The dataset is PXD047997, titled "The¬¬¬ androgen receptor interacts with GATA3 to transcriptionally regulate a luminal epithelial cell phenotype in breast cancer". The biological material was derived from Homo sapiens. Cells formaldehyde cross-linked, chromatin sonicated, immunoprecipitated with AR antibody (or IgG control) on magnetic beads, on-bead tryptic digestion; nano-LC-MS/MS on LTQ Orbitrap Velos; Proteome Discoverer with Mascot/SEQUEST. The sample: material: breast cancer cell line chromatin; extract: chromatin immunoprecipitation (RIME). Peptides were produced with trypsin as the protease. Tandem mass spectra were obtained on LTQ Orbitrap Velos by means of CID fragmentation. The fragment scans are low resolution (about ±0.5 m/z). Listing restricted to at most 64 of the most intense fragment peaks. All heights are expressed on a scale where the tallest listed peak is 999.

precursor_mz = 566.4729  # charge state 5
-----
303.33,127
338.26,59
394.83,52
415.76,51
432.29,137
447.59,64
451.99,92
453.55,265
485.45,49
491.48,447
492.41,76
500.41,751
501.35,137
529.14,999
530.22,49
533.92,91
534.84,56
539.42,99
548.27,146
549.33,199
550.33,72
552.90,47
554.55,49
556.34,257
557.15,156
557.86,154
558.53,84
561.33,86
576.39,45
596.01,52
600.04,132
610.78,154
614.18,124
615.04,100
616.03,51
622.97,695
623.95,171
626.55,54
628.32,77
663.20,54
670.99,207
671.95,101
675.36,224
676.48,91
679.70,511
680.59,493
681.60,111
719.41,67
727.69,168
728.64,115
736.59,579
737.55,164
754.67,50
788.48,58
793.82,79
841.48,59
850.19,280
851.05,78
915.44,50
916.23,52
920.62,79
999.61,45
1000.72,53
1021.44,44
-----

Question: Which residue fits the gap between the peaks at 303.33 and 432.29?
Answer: Observed difference: 128.96. Matching residue: glutamate (E). Residue mass: 129.04.

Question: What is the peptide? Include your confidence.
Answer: FNKDQQSAFYEILNMPNLNEEQR - 99%

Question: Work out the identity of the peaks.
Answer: y2+ at 303.33, y5++ at 338.26, y6++ at 394.83, y3+ at 432.29, y7++ at 451.99, y8++ at 500.41, b9++ at 533.92, y4+ at 561.33, y10++ at 622.97, y5+ at 675.36, y5+ isotope at 676.48, y11++ or b11++ at 679.70, b12++ at 736.59, y6+ at 788.48, b14++ at 850.19, b15++ at 915.44, y8+ at 999.61

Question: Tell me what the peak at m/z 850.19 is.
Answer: That peak, m/z 850.19, is b14++: the first 14 residues (FNKDQQSAFYEILN), charge 2+.